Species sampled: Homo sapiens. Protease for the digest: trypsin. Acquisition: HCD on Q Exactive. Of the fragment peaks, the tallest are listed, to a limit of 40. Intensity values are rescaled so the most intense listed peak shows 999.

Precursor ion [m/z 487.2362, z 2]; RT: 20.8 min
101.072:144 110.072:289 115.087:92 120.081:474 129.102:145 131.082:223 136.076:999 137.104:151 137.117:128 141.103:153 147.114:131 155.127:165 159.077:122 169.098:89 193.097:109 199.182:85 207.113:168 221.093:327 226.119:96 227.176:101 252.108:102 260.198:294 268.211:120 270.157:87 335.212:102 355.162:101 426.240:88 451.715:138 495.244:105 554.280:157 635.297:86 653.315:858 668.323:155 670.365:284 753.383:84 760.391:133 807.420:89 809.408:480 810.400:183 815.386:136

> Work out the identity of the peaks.
H immonium (110.072), F immonium (120.081), a2 (131.082), y1-H2O (137.117), y1 (155.127), b2 (159.077), y2 (270.157), y7++ (451.715), y4 (554.280), y5 (668.323), y6 (815.386)

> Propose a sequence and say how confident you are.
{"ASFNHFDK(+8.01)": "99%"}

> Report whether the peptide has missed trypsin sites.
The peptide contains none.